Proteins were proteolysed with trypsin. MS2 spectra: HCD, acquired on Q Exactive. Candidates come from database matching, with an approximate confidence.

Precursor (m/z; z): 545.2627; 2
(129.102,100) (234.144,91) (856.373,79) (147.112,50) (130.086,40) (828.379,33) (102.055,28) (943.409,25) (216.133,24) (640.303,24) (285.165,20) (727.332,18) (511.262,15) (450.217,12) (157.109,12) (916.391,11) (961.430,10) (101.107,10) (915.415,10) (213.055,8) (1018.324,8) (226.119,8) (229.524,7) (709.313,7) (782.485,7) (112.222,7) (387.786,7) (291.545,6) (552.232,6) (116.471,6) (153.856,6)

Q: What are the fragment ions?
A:
- y(1)-H2O, 129.102
- y(2), 234.144
- b(7), 856.373
- y(1), 147.112
- y(1)-NH3, 130.086
- a(7), 828.379
- imm. E, 102.055
- b(8), 943.409
- y(2)-H2O, 216.133
- b(5), 640.303
- b(2), 285.165
- b(6), 727.332
- b(4), 511.262
- y(4), 450.217
- y(8)-NH3, 916.391
- imm. K, 101.107
- a(8), 915.415
- internal-QP, 226.119

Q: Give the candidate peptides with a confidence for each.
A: RQPEESESK
Assignment confidence: 99%